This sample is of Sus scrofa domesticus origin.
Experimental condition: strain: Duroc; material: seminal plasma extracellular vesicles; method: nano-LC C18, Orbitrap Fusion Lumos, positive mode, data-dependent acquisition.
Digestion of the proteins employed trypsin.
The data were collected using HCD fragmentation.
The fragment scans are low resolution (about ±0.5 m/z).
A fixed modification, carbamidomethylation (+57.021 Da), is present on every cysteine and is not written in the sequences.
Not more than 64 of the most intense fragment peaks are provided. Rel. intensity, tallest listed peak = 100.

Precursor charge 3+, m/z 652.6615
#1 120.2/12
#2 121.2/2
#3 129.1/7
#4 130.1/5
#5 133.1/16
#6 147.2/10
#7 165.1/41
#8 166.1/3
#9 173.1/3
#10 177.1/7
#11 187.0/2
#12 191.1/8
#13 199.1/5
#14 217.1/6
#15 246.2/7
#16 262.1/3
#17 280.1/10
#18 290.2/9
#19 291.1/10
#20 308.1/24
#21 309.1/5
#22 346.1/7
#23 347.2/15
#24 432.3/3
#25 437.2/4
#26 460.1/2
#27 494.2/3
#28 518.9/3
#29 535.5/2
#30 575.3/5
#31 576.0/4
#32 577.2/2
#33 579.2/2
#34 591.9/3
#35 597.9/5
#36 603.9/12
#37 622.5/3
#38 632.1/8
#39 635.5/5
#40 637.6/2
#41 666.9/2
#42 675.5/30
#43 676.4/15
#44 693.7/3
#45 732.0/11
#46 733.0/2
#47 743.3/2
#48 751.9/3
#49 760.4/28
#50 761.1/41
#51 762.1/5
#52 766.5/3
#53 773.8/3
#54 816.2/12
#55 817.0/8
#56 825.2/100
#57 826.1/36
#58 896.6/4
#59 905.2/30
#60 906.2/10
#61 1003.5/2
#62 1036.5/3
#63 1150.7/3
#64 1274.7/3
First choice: FCEGLSILNRGSSGMTVK [confident, 99%]
Mods: only the fixed ones; Molecular formula: C82H138N24O27S2; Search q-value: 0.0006; Precursor neutral mass: 1954.963 Da; Order taken from the database: N9-R10, G11-S12, G14-M15
Fragment ions:
120.2	F immonium
129.1	y1-H2O
147.2	y1
246.2	y2
280.1	a2
290.2	b2-H2O
291.1	b2-NH3
308.1	b2
347.2	y3
437.2	b3
494.2	b4
518.9	y10^2
535.5	y5
575.3	y11^2
603.9	y17^3
622.5	y6
632.1	y12^2
675.5	y13^2
732.0	y14^2
760.4	y15^2
766.5	y8
816.2	y16-H2O^2
825.2	y16^2
905.2	y17^2
1036.5	y10